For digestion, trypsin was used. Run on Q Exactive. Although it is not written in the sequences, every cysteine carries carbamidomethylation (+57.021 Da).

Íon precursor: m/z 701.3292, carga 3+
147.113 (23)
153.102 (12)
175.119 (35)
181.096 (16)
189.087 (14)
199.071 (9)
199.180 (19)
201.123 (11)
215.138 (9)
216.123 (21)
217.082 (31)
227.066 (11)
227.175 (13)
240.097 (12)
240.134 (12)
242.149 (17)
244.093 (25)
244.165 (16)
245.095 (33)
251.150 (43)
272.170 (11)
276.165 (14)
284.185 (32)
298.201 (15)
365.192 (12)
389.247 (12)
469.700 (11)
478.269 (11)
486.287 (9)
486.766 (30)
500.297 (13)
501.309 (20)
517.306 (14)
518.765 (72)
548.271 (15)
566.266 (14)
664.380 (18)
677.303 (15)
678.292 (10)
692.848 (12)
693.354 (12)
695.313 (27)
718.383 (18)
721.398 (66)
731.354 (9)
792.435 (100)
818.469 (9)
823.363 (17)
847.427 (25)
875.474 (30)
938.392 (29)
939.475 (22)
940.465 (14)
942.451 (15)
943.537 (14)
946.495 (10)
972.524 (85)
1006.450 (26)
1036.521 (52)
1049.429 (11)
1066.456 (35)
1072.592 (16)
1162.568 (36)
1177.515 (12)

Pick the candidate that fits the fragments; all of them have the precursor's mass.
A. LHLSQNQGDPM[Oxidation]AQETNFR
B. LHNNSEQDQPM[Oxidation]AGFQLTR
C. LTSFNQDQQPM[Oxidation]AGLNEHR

B: LHNNSEQDQPM[Oxidation]AGFQLTR. How many b and y ions match? 3 for A, 18 for B and 2 for C.

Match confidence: almost certain, 99%
Peak labels: 175.119 (y1), 189.087 (int(SE-CO)), 199.071 (int(SE-H2O)), 215.138 (int(LT)), 217.082 (int(SE)), 242.149 (int(QL)), 244.093 (int(QD)), 245.095 (int(PM[Oxidation])), 251.150 (b2), 276.165 (y2), 365.192 (b3), 389.247 (y3), 469.700 (b8^2), 486.766 (y9-CH4SO^2), 517.306 (y4), 518.765 (y9^2), 566.266 (b5), 664.380 (y5), 677.303 (b6-H2O), 695.313 (b6), 721.398 (y6), 792.435 (y7), 823.363 (b7), 875.474 (y8-CH4SO), 938.392 (b8), 939.475 (y8), 972.524 (y9-CH4SO), 1036.521 (y9), 1049.429 (b9-NH3), 1066.456 (b9)